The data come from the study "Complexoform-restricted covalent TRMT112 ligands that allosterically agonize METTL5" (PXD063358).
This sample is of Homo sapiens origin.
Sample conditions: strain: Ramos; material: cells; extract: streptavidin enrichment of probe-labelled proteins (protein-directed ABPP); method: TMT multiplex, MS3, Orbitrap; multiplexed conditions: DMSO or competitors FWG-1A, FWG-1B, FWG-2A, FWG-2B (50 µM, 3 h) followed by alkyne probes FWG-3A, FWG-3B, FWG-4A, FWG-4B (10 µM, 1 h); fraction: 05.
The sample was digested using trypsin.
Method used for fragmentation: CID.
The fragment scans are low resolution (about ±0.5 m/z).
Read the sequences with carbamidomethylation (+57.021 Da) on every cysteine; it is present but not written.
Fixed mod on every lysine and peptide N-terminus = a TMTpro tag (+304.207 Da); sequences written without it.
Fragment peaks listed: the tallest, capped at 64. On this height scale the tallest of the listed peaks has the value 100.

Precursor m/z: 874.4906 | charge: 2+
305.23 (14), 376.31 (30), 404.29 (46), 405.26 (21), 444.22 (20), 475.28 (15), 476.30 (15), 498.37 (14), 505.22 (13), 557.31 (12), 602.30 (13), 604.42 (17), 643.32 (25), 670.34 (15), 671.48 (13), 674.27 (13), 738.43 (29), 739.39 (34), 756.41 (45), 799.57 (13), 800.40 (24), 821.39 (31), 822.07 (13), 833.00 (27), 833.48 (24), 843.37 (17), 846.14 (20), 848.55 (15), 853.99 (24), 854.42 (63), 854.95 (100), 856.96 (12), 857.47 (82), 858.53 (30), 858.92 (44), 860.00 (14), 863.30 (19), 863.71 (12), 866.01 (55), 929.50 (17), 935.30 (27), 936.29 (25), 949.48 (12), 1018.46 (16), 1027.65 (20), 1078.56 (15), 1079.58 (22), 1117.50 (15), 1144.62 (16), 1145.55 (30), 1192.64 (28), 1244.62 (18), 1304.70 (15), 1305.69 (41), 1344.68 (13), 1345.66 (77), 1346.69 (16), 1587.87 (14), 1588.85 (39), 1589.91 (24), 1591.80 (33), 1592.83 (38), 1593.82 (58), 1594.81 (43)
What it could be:
  VTVSEEEILPATR (fairly confident, 90%)
Precursor error: -1.2 ppm | Matched intensity: 14% | Bond coverage: 7 of 12 | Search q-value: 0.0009 | Organism: Homo sapiens | Precursor neutral mass: 1746.967 Da
Peak labels:
a1: 376.31
b1: 404.29
y4: 444.22
b2: 505.22
y5: 557.31
b3: 604.42
y6: 670.34
y7: 799.57
b6: 949.48
b7: 1078.56
y10: 1144.62
b9: 1304.70
y12: 1344.68